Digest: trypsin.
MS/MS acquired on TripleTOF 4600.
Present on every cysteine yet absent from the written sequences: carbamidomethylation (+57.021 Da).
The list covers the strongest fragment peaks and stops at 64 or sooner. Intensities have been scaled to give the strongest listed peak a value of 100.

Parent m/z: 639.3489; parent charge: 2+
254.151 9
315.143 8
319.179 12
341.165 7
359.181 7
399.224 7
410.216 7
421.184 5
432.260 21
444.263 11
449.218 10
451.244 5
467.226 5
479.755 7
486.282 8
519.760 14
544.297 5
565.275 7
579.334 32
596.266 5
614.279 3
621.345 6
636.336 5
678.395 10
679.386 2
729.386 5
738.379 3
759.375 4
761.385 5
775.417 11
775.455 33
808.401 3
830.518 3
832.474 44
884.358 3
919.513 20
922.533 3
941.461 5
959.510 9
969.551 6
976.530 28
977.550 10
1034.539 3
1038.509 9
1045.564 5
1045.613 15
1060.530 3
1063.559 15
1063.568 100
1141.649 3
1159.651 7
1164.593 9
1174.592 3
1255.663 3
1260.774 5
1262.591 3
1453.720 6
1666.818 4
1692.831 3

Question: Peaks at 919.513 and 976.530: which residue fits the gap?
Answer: The gap amounts to 57.017; the matching residue is glycine (G) at residue mass 57.021.

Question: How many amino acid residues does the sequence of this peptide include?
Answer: 13 residues long.

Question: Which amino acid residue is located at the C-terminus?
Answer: Arginine, i.e. R.

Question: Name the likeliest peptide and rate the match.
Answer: LTSGSGPVFISGR
Reliability: firm, 99%

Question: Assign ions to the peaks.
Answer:
* 254.151 = internal GPV
* 319.179 = y3+
* 432.260 = y4+
* 451.244 = y9-H2O++
* 479.755 = y10-H2O++
* 579.334 = y5+
* 678.395 = y6+
* 775.455 = y7+
* 832.474 = y8+
* 919.513 = y9+
* 959.510 = b10+
* 976.530 = y10+
* 1045.564 = y11-H2O+
* 1063.559 = y11+
* 1164.593 = y12+